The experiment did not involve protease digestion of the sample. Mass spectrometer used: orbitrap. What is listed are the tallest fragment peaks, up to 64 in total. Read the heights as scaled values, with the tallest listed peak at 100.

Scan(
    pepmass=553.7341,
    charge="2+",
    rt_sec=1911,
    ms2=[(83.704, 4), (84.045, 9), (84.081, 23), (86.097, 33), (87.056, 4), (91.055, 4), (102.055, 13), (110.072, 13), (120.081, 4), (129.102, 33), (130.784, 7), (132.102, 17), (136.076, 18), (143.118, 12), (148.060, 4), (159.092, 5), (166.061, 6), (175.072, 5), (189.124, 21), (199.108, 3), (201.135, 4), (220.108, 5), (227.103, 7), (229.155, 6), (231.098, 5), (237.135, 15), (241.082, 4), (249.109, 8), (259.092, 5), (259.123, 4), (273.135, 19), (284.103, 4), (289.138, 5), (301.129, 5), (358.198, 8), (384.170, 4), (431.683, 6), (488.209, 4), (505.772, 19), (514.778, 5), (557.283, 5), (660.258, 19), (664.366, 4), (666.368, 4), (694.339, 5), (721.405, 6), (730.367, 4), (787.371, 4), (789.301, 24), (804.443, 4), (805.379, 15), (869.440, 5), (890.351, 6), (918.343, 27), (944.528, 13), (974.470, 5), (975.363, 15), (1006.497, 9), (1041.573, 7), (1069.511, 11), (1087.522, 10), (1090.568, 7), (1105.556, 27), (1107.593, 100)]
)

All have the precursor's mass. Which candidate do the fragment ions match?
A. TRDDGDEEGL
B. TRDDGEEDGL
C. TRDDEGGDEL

A - TRDDGDEEGL. The counts of b and y ions that match are 7 for A, 5 for B and 3 for C.

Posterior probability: 99%
Peak annotations: 132.102 y1; 189.124 y2; 488.209 b4; 660.258 b6; 789.301 b7; 918.343 b8; 975.363 b9; 890.351 a8; 84.045 imm. E-18; 86.097 imm. L/I; 102.055 imm. E